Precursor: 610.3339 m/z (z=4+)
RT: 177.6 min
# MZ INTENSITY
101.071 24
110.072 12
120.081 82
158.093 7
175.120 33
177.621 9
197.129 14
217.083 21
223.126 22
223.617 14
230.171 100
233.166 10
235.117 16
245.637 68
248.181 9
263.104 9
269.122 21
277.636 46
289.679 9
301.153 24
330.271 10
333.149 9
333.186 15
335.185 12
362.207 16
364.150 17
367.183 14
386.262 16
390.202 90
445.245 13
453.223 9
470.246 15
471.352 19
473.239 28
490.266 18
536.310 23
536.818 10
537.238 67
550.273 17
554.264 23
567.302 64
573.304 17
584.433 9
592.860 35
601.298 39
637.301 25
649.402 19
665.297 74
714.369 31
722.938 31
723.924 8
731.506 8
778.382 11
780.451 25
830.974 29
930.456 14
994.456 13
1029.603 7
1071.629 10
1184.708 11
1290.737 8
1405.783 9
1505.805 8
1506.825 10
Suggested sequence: (tmt)-C(cam)M(ox)QLTDFILK(tmt)FPHSAR [0.99]
Calculated monoisotopic mass: 2437.3016 Da | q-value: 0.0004 | Observed mass: 2437.306 Da | Residues whose order the peaks leave open: S14-A15
Matched peaks: 175.12: y1, 333.19: y3, 470.25: y4, 567.30: y5, 714.37: y6, 1071.63: y7, 1184.71: y8, 592.86: y8²⁺, 649.40: y9²⁺, 722.94: y10²⁺, 780.45: y11²⁺, 830.97: y12²⁺, 390.20: b1, 537.24: b2, 665.30: b3, 778.38: b4, 994.46: b6, 158.09: y1-NH3, 453.22: y4-NH3, 550.27: y5-NH3, 473.24: b2-CH4SO, 601.30: b3-CH4SO, 930.46: b6-CH4SO, 362.21: a1, 637.30: a3, 217.08: internal-TD, 235.12: internal-PH, 263.10: internal-DF, 364.15: internal-TDF, 471.35: internal-LK(tmt), 584.43: internal-ILK(tmt), 731.51: internal-FILK(tmt), 101.07: imm Q, 110.07: imm H, 120.08: imm F, 230.17: cleaved tag

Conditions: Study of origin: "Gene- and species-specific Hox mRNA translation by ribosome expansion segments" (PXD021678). In terms of species, the sample is from Mus musculus. Sample details: strain: C3H/10T1/2; material: cell lysate; extract: 4xS1m aptamer RNA pulldown, RNase A eluate. enzyme=trypsin. The instrument was LTQ Orbitrap Elite, and the fragmentation method was HCD.